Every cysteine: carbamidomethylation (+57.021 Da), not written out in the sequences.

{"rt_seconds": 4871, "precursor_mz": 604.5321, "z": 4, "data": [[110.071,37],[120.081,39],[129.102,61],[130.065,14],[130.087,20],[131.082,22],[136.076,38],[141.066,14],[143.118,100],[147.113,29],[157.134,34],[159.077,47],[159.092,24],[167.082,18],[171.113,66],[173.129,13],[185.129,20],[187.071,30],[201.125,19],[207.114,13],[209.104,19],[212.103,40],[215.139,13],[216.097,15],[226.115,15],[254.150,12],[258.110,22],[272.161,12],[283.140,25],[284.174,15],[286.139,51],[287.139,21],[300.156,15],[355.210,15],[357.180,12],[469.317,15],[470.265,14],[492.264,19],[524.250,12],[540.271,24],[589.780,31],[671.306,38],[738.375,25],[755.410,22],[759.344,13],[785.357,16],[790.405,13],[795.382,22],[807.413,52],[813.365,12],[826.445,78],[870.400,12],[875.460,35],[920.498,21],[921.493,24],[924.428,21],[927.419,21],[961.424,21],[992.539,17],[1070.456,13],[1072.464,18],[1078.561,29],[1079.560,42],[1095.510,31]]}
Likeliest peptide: GKEESLDSDLYAE(-h2o)LRCM(ox)CIK - long shot, 35%
Observed mass: 2414.099 Da
Marked peaks:
| m/z | ion |
|---|---|
| 129.102 | y1-H2O |
| 130.087 | y1-NH3 |
| 136.076 | Y immonium |
| 147.113 | y1 |
| 589.780 | y9++ |
| 671.306 | y10++ |
| 759.344 | b7 |
| 785.357 | y12++ |
| 961.424 | b9 |

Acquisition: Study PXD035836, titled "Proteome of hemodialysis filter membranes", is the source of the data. The material is from Homo sapiens. Sample details: material: hemodialysis membrane eluate; clinical group: end stage renal disease; treatment: hemodialysis; extract: chaotropic buffer elution; time: day 5; method: Orbitrap Exploris 480 with FAIMS. The proteins had been digested by trypsin. Fragmentation mode: HCD.